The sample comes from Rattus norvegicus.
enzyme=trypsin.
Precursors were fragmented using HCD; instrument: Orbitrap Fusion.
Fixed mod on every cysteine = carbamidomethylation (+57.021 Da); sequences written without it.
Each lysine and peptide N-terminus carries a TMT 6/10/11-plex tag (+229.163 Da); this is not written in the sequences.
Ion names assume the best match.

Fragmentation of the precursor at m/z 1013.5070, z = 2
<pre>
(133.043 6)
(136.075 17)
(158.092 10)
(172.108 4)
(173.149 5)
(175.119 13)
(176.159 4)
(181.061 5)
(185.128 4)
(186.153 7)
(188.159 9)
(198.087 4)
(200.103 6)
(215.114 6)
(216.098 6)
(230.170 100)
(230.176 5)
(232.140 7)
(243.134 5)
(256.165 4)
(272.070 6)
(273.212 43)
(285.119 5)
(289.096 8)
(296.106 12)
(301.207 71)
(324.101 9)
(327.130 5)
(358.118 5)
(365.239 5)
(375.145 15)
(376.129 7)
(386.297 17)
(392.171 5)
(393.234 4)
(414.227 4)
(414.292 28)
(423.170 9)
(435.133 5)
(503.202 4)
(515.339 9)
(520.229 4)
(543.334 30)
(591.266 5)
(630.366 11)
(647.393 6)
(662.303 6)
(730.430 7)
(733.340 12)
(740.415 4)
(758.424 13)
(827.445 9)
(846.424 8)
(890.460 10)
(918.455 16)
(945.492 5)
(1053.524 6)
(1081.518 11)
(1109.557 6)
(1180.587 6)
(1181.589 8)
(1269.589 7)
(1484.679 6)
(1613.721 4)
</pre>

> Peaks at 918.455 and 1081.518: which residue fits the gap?
Peak-to-peak difference 163.063; matches tyrosine (Y), residue mass 163.063.

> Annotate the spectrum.
175.119,y1
232.140,y2
392.171,y3
520.229,y4
591.266,y5
662.303,y6
733.340,y7
846.424,y8
945.492,y9
301.207,b1
414.292,b2
543.334,b3
630.366,b4
758.424,b5
918.455,b6
1081.518,b7
1180.587,b8
158.092,y1-NH3
215.114,y2-NH3
375.145,y3-NH3
503.202,y4-NH3
740.415,b5-H2O
273.212,a1
386.297,a2
515.339,a3
730.430,a5
890.460,a6
1053.524,a7
172.108,int AQ-CO
185.128,int IA
198.087,int SQ-H2O
200.103,int AQ
216.098,int SQ
243.134,int IE
256.165,int IAA
289.096,int QC
296.106,int CY-CO
324.101,int CY
358.118,int SQC-H2O
376.129,int SQC
423.170,int CYV
133.043,imm C(cam)
136.075,imm Y
230.170,intact tag
1181.589,b8 M+1

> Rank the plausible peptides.
AIESQCYVIAAAQCGR
Match confidence: very high